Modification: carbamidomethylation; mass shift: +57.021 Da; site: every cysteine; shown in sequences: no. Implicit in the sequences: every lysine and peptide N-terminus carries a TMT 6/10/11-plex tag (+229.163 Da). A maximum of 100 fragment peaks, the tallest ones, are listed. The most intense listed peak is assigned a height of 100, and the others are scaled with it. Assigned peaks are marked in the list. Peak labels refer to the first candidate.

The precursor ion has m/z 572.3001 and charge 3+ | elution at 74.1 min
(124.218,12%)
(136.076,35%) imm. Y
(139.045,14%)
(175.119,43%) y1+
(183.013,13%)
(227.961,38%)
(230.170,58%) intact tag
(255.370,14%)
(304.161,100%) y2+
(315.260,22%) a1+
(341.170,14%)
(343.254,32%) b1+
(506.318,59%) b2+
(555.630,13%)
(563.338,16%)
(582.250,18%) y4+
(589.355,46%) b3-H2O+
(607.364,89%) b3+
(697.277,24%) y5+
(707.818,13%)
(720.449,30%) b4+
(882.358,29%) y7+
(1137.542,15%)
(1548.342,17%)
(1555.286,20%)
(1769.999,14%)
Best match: IYTILGQDYDER
Probability correct: 99%
Calculated monoisotopic mass: 1713.8777 Da
Bond coverage: 9 of 11
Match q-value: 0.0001

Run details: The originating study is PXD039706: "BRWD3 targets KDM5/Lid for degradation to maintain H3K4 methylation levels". Species sampled: Drosophila melanogaster. Conditions of this sample: material: embryos; time: 18-24 h after egg laying; extract: anti-HA immunoprecipitation; mixed conditions: BRWD3-HA IP and Oregon-R control IP, 3 replicates each. enzyme=trypsin. Fragmentation by HCD; spectra measured on Orbitrap Fusion.